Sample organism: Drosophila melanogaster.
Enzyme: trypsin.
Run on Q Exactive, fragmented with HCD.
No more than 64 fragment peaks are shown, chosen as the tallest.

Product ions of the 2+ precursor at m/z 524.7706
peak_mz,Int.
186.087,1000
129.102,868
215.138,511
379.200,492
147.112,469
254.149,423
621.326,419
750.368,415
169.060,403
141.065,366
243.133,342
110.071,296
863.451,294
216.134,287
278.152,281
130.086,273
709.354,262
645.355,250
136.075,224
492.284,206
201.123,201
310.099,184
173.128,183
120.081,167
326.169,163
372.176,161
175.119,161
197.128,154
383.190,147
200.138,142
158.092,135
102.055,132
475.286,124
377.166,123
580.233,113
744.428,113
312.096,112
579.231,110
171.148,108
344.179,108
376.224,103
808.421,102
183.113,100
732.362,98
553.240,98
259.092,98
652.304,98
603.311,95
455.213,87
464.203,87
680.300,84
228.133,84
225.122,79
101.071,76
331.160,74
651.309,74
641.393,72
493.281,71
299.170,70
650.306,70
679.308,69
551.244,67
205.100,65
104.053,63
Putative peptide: ANLEEITMK
Confidence: very strong, 99%
Modifications: none; Chemical formula: C44H77N11O16S; Matched intensity: 48%; Bond coverage: 7 of 8; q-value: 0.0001; Neutral mass: 1047.527 Da; Order not shown by the fragments: A1-N2
Fragment ions:
ion	m/z
y1	147.112
y2	278.152
y3	379.200
y4	492.284
y5	621.326
y6	750.368
y7	863.451
b2	186.087
b3	299.170
y1-H2O	129.102
y1-NH3	130.086
y5-H2O	603.311
y6-H2O	732.362
b2-NH3	169.060
a2	158.092
internal EIT-H2O	326.169
internal EIT	344.179
internal LEE	372.176
Imm-E	102.055
Imm-M	104.053